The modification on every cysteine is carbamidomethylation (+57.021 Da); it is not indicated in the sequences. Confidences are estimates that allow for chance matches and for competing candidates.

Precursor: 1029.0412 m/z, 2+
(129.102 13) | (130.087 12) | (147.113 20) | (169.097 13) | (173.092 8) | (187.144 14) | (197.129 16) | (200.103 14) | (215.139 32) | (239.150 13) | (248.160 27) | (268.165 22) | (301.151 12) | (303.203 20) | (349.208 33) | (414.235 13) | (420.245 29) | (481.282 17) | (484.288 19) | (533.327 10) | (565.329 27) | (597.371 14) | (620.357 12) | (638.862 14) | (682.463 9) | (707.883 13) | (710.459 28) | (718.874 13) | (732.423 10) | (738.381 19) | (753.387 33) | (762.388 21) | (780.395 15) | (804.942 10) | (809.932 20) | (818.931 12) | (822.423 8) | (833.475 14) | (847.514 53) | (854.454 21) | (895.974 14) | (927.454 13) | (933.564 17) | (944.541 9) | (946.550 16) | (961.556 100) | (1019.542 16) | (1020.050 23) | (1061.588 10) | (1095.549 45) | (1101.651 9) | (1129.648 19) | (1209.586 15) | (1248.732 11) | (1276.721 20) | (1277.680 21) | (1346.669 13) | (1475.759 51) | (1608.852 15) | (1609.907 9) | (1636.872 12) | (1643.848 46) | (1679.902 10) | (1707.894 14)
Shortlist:
1) VRVELLHNPAFCSLATTK as its M+1 isotope	90%
Chemical formula: C91H150N26O26S
Share of listed intensity explained: 67%
Neutral mass: 2056.068 Da (M+1 peak)
Residues the ladder does not order: V1-E4, P9-A10
Labelled peaks:
* 147.113 = y(1)
* 248.160 = y(2)
* 349.208 = y(3)
* 420.245 = y(4)
* 533.327 = y(5)
* 620.357 = y(6)
* 780.395 = y(7)
* 927.454 = y(8)
* 1095.549 = y(10)
* 1209.586 = y(11)
* 1346.669 = y(12)
* 484.288 = b(4)
* 597.371 = b(5)
* 710.459 = b(6)
* 847.514 = b(7)
* 961.556 = b(8)
* 1129.648 = b(10)
* 565.329 = b(10)(2+)
* 1276.721 = b(11)
* 638.862 = b(11)(2+)
* 718.874 = b(12)(2+)
* 762.388 = b(13)(2+)
* 1636.872 = b(14)
* 818.931 = b(14)(2+)
* 1707.894 = b(15)
* 854.454 = b(15)(2+)
* 129.102 = y(1)-H2O
* 130.087 = y(1)-NH3
* 239.150 = b(2)-NH3
* 944.541 = b(8)-NH3
* 753.387 = b(13)-H2O(2+)
* 809.932 = b(14)-H2O(2+)
* 895.974 = b(16)-H2O(2+)
* 682.463 = a(6)
* 933.564 = a(8)
* 1101.651 = a(10)
* 1679.902 = a(15)
* 1019.542 = prec-H2O(2+)
* 1020.050 = prec-NH3(2+)
* 169.097 = int. PA
* 173.092 = int. AT

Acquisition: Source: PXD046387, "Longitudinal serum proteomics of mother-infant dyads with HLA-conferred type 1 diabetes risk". Sample species: Homo sapiens. Serum proteomes were profiled longitudinally in mother-infant dyads with HLA-conferred type 1 diabetes susceptibility, where infants were weaned to extensively hydrolyzed or regular infant formula. Maternal samples were taken in pregnancy, at delivery and postpartum, and infant samples from cord blood onward, to study feeding effects, dyad correlations and perinatal and age-related changes. Sample details: material: serum; clinical group: HLA-conferred type 1 diabetes risk. The proteins underwent trypsin digestion. Note that the data were acquired on Q Exactive HF with HCD fragmentation.